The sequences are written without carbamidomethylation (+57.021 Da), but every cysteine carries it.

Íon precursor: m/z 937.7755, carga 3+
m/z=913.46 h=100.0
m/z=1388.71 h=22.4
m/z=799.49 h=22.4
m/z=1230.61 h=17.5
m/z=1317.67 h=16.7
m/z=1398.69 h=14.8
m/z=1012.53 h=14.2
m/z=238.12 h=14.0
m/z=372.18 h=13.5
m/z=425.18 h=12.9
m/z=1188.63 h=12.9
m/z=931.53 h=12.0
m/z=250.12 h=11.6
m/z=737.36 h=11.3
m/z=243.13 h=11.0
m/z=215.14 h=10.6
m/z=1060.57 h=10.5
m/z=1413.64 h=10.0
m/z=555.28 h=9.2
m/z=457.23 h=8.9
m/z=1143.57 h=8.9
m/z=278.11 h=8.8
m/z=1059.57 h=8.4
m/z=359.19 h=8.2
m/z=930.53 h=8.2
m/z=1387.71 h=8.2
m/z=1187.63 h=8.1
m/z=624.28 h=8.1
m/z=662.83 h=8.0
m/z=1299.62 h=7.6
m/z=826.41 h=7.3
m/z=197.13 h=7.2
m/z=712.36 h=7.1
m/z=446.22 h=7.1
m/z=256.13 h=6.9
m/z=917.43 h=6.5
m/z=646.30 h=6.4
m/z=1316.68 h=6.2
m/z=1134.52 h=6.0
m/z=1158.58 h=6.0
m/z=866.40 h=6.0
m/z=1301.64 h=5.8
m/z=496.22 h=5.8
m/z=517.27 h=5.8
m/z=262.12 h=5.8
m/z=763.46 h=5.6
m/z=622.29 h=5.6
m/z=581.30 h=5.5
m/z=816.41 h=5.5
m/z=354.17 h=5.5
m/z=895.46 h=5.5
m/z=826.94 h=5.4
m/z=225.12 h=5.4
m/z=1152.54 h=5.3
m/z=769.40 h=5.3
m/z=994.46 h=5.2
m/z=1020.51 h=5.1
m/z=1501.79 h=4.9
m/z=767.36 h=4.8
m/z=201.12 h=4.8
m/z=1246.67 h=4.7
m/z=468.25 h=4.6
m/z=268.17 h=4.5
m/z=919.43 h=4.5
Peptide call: NYFAQIEQSAFNPASMVPGIEASPDK (moderate, 75%); else NYFAQIEQSAFNPAAM(ox)VPGIEASPDK (very low, 20%)
The evidence is split between these peptides.
Observed mass: 2810.305 Da
Peak labels (first sequence):
y9: 913.46
y12: 1230.61
y14: 1398.69
y10: 1012.53
internal PAS-H2O: 238.12
b3: 425.18
a2: 250.12
b6: 737.36
internal IE: 243.13
internal IE-CO: 215.14
b12: 1413.64
internal PGIEAS: 555.28
y9++: 457.23
y11: 1143.57
b2: 278.11
y3: 359.19
b5: 624.28
internal VP: 197.13
y4: 446.22
internal PAS: 256.13
y6: 646.30
b10-H2O: 1134.52
b7: 866.40
y13: 1301.64
b4: 496.22
y5: 517.27
internal FN: 262.12
y8: 816.41
y9-H2O: 895.46
internal IE-H2O: 225.12
b10: 1152.54
b8: 994.46
internal PGI: 268.17

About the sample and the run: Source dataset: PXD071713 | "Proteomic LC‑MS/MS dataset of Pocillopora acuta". Sample origin: Pocillopora acuta. Sample conditions: material: whole larvae (pool of 10); time: planula larva. The peptides result from digestion with trypsin. Instrument: Q Exactive HF, HCD.